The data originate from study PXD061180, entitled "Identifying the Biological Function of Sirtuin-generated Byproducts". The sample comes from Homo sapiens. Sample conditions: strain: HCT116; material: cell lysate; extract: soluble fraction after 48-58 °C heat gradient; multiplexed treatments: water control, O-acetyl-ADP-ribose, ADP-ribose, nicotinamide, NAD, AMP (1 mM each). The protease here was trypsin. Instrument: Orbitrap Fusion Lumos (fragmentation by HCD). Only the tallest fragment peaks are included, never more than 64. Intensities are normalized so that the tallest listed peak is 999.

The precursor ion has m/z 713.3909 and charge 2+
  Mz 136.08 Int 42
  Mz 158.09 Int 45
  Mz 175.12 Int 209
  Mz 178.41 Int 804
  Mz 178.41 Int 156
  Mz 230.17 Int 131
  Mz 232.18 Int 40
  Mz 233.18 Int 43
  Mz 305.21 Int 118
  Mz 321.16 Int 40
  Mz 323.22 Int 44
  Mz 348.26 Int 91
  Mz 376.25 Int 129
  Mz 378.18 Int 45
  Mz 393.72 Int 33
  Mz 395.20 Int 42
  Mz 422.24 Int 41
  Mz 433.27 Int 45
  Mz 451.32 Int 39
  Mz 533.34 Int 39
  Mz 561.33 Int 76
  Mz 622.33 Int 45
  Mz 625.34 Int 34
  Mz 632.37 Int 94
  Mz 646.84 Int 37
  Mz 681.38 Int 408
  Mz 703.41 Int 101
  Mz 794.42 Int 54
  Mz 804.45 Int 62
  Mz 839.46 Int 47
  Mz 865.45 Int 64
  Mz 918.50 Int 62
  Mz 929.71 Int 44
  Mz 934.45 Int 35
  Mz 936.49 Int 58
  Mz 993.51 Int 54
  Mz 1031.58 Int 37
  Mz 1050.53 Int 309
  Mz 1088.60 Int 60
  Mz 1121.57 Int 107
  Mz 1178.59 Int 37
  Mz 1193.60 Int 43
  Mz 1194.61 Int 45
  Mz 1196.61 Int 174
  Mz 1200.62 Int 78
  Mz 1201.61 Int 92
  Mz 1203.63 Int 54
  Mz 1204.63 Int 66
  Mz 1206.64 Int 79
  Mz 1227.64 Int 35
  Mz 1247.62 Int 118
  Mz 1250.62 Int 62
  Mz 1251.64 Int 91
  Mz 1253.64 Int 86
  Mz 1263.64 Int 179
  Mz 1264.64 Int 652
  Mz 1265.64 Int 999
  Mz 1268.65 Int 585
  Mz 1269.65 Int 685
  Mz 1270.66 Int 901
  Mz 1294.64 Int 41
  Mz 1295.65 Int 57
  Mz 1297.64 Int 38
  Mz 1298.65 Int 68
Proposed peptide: [+304.2071]-AGGAAATGGLGYR [99%]
Elemental formula: C55[13C]7H101N17[15N]2O19
Bond coverage: 11 of 12
Protein match: Immunity-related GTPase family Q protein (IRGQ, Q8WZA9)
Location: 583-595
Species: Homo sapiens
Specificity: one end was not made by the enzyme
Order not fixed by the main ion series: none
Fragment ions:
  Mz 136.08 Int 42 <immonium Y>
  Mz 158.09 Int 45 <y1-17>
  Mz 175.12 Int 209 <y1>
  Mz 178.41 Int 804 <unknown>
  Mz 178.41 Int 156 <unknown>
  Mz 230.17 Int 131 <unknown>
  Mz 232.18 Int 40 <unknown>
  Mz 233.18 Int 43 <unknown>
  Mz 305.21 Int 118 <tag ion>
  Mz 321.16 Int 40 <y2-17>
  Mz 323.22 Int 44 <unknown>
  Mz 348.26 Int 91 <a1>
  Mz 376.25 Int 129 <b1>
  Mz 378.18 Int 45 <y3-17>
  Mz 393.72 Int 33 <unknown>
  Mz 395.20 Int 42 <y3>
  Mz 422.24 Int 41 <unknown>
  Mz 433.27 Int 45 <b2>
  Mz 451.32 Int 39 <unknown>
  Mz 533.34 Int 39 <a4>
  Mz 561.33 Int 76 <b4>
  Mz 622.33 Int 45 <y6>
  Mz 625.34 Int 34 <unknown>
  Mz 632.37 Int 94 <b5>
  Mz 646.84 Int 37 <unknown>
  Mz 681.38 Int 408 <unknown>
  Mz 703.41 Int 101 <b6>
  Mz 794.42 Int 54 <y8>
  Mz 804.45 Int 62 <b7>
  Mz 839.46 Int 47 <unknown>
  Mz 865.45 Int 64 <y9>
  Mz 918.50 Int 62 <b9>
  Mz 929.71 Int 44 <unknown>
  Mz 934.45 Int 35 <unknown>
  Mz 936.49 Int 58 <y10>
  Mz 993.51 Int 54 <y11>
  Mz 1031.58 Int 37 <b10>
  Mz 1050.53 Int 309 <y12>
  Mz 1088.60 Int 60 <b11>
  Mz 1121.57 Int 107 <unknown>
  Mz 1178.59 Int 37 <unknown>
  Mz 1193.60 Int 43 <unknown>
  Mz 1194.61 Int 45 <unknown>
  Mz 1196.61 Int 174 <unknown>
  Mz 1200.62 Int 78 <unknown>
  Mz 1201.61 Int 92 <unknown>
  Mz 1203.63 Int 54 <unknown>
  Mz 1204.63 Int 66 <unknown>
  Mz 1206.64 Int 79 <unknown>
  Mz 1227.64 Int 35 <unknown>
  Mz 1247.62 Int 118 <unknown>
  Mz 1250.62 Int 62 <unknown>
  Mz 1251.64 Int 91 <unknown>
  Mz 1253.64 Int 86 <unknown>
  Mz 1263.64 Int 179 <unknown>
  Mz 1264.64 Int 652 <unknown>
  Mz 1265.64 Int 999 <unknown>
  Mz 1268.65 Int 585 <unknown>
  Mz 1269.65 Int 685 <unknown>
  Mz 1270.66 Int 901 <unknown>
  Mz 1294.64 Int 41 <unknown>
  Mz 1295.65 Int 57 <unknown>
  Mz 1297.64 Int 38 <unknown>
  Mz 1298.65 Int 68 <unknown>